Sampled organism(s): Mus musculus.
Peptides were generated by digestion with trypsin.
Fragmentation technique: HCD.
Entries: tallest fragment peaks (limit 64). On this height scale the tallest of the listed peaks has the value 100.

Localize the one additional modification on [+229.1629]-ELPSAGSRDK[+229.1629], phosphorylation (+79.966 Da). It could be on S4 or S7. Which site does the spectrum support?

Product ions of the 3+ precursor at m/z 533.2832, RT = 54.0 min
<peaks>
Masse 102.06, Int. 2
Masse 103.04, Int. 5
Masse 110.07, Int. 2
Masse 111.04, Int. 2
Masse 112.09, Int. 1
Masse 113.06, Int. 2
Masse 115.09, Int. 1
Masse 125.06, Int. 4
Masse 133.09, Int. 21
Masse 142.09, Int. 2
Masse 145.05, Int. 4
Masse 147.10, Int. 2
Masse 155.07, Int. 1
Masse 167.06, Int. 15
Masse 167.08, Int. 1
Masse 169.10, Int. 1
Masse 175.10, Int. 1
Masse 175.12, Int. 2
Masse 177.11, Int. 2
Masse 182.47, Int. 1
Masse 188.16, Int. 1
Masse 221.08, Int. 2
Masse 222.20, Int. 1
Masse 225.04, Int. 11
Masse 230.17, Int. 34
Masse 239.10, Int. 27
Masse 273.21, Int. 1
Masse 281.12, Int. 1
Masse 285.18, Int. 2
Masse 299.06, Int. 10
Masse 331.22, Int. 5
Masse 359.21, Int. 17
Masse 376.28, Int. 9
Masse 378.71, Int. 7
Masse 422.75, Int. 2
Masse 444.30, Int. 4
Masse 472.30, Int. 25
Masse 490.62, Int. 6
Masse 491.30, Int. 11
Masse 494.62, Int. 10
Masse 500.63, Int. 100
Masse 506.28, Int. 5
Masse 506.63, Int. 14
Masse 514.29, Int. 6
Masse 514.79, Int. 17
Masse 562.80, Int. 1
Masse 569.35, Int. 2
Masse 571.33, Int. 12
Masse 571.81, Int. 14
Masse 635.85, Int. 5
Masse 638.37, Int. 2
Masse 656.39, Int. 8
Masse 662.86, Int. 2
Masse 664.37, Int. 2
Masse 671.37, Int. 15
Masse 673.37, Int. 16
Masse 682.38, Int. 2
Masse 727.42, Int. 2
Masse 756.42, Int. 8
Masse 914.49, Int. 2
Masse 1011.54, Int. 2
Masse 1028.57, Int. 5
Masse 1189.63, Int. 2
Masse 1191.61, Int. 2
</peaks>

The modification lies on S7, hence [+229.1629]-ELPSAGS[+79.9663]RDK[+229.1629]. The evidence from b4+ at 656.39 and b5+ at 727.42 fits S7 and not S4.

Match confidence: 99%
Assigned peaks:
* 376.28 = y1+
* 491.30 = y2+
* 359.21 = b1+
* 472.30 = b2+
* 569.35 = b3+
* 656.39 = b4+
* 727.42 = b5+
* 422.75 = y6-H3PO4++
* 1028.57 = y8-H3PO4+
* 514.79 = y8-H3PO4++
* 571.33 = y9-H3PO4++
* 638.37 = b4-H2O+
* 562.80 = b9-H3PO4++
* 331.22 = a1+
* 444.30 = a2+
* 500.63 = precursor-H3PO4+++
* 102.06 = imm E
* 112.09 = imm R-NH3
* 230.17 = tag ion